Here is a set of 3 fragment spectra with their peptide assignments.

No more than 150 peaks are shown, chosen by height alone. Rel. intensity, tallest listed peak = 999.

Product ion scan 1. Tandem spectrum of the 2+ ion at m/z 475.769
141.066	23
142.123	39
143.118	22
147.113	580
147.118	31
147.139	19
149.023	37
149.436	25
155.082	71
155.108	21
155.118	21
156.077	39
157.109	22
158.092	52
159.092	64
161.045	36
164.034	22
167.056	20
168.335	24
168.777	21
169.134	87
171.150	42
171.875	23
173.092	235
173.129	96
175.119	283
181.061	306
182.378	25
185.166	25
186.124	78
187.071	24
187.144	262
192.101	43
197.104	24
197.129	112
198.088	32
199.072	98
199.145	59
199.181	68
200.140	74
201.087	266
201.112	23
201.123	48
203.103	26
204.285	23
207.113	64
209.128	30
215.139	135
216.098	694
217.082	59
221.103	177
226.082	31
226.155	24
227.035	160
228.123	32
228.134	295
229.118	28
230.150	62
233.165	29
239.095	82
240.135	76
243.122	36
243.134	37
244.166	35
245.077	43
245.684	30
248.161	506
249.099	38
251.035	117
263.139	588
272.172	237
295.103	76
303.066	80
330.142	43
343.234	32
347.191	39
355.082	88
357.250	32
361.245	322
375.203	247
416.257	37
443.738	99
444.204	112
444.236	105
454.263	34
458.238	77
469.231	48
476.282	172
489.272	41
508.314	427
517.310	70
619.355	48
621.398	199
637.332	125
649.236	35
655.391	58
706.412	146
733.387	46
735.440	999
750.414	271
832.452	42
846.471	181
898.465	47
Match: SQNIFLTK
Reliability: firm, 99%
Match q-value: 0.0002
Assigned peaks: y1 at 147.11, y2 at 248.16, y3 at 361.25, y4 at 508.31, y5 at 621.40, y6 at 735.44, b2 at 216.10, b3 at 330.14, y2-H2O at 230.15, y3-H2O at 343.23, y7-NH3 at 846.47, b2-H2O at 198.09, b2-NH3 at 199.07, int. NIF at 375.20

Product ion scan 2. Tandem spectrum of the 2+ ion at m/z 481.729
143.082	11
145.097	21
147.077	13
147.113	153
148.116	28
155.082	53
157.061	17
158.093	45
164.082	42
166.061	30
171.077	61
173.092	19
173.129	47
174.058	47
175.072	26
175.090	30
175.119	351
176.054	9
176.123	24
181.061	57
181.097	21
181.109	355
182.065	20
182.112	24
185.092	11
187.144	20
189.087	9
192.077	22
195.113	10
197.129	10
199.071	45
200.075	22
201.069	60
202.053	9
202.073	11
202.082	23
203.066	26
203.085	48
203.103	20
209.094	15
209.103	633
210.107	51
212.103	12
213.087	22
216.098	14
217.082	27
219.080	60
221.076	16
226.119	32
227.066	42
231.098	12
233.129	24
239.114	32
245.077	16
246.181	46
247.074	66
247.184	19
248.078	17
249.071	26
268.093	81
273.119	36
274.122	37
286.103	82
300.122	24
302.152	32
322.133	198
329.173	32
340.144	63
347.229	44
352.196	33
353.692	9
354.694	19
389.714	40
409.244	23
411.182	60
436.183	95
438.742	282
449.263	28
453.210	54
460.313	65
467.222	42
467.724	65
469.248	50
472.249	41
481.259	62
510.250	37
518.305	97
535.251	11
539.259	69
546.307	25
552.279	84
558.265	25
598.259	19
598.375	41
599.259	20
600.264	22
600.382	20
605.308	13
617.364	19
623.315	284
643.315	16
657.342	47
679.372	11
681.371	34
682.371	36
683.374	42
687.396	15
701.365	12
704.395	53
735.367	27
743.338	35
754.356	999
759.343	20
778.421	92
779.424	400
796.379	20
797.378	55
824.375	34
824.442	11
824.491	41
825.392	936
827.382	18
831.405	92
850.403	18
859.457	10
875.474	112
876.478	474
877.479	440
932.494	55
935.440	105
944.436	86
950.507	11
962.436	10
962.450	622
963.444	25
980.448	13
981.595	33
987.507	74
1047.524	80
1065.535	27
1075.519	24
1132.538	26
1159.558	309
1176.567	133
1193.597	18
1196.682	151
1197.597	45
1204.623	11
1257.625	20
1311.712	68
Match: HAMAVYDR
Reliability: firm, 99%
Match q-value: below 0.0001
Assigned peaks: y1 at 175.12, y3 at 453.21, y4 at 552.28, y5 at 623.32, y6 at 754.36, y7 at 825.39, b2 at 209.10, b3 at 340.14, b4 at 411.18, b5 at 510.25, y1-NH3 at 158.09, y2-NH3 at 273.12, y3-NH3 at 436.18, y4-NH3 at 535.25, y5-H2O at 605.31, b3-H2O at 322.13, a2 at 181.11, prec at 962.45, int. AM-CO at 175.09, int. AM at 203.09, int. AMA at 274.12, int. MAV at 302.15, y1 M+1 at 176.12, a2 M+1 at 182.11, b2 M+1 at 210.11

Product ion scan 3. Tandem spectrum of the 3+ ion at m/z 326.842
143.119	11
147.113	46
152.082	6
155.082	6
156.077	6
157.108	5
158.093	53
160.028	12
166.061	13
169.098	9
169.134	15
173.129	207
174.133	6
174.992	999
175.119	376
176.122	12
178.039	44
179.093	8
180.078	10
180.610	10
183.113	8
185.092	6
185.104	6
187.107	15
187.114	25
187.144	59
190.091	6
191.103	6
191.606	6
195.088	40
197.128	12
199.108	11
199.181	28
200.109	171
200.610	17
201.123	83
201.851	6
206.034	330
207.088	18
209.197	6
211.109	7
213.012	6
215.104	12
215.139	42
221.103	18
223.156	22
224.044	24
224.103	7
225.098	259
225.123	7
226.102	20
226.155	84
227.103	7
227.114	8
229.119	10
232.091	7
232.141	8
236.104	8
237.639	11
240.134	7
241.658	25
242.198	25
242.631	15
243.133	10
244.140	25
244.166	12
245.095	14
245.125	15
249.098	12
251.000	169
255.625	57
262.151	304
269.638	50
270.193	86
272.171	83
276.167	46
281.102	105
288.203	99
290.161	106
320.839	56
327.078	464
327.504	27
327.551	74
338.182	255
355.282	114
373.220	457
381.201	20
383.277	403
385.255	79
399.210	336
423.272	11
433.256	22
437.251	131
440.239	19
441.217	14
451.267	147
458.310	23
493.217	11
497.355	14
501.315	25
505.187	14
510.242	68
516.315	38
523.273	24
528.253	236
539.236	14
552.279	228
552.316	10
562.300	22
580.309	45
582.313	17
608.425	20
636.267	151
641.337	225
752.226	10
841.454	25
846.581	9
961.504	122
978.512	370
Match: HSLLEHSR
Reliability: firm, 99%
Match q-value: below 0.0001
Assigned peaks: y1 at 175.12, y2 at 262.15, y3 at 399.21, y3++ at 200.11, y4 at 528.25, y5 at 641.34, y7 at 841.45, b2 at 225.10, b3 at 338.18, b4 at 451.27, b5 at 580.31, y1-H2O at 157.11, y1-NH3 at 158.09, y2-H2O at 244.14, y2-NH3 at 245.13, y3-H2O at 381.20, y3-H2O++ at 191.10, y4-H2O at 510.24, y4-H2O++ at 255.63, b2-H2O at 207.09, b4-H2O at 433.26, b5-H2O at 562.30, a4 at 423.27, a5 at 552.32, prec-H2O+++ at 320.84, prec at 978.51, y1 M+1 at 176.12, y3++ M+1 at 200.61, b2 M+1 at 226.10, b2 M+2 at 227.10

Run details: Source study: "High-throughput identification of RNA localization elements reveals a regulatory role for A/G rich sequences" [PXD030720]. The sample material stems from Mus musculus. Peptides were produced with trypsin as the protease. Measurements were performed with Q Exactive HF as the instrument. Note that fragments of known charge are reported as if singly charged.